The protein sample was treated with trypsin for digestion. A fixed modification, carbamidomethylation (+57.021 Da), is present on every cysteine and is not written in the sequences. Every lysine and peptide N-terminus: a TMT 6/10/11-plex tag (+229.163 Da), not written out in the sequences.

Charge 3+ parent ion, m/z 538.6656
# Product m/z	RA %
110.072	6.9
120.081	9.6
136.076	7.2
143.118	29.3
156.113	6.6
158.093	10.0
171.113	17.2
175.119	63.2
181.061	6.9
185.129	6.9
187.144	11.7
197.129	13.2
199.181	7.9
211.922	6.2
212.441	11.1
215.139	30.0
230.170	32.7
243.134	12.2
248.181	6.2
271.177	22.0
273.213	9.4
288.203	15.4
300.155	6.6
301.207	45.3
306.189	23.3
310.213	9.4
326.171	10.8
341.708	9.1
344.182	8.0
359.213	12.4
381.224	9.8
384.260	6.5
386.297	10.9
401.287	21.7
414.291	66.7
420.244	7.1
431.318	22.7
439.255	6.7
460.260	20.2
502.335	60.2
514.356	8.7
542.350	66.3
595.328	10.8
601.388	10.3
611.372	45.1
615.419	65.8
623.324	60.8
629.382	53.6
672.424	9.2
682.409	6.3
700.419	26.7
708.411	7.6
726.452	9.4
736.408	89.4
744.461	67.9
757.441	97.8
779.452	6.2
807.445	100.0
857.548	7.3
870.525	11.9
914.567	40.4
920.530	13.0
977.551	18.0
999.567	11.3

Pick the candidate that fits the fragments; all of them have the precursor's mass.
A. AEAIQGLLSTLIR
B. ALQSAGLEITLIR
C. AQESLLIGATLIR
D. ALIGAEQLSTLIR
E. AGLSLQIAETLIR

Option B: ALQSAGLEITLIR. b and y ions matched in the spectrum: 5 for A, 16 for B, 5 for C, 6 for D and 5 for E.

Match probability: 99%
Assigned peaks: 757.441: b6; 744.461: y6; 414.291: b2; 542.350: b3; 615.419: y5; 175.119: y1; 502.335: y4; 629.382: b4; 301.207: b1; 611.372: b4-H2O; 914.567: y8; 230.170: tag ion; 215.139: internal IT; 143.118: internal GL-CO; 700.419: b5; 271.177: y2-NH3; 401.287: y3; 171.113: internal GL; 288.203: y2; 197.129: internal IT-H2O; 243.134: internal LE; 870.525: b7; 187.144: internal IT-CO; 999.567: b8; 386.297: a2; 326.171: internal EIT-H2O; 601.388: a4; 158.093: y1-NH3; 726.452: y6-H2O; 273.213: a1; 672.424: a5; 514.356: a3; 344.182: internal EIT; 857.548: y7; 300.155: internal GLE; 384.260: y3-NH3; 682.409: b5-H2O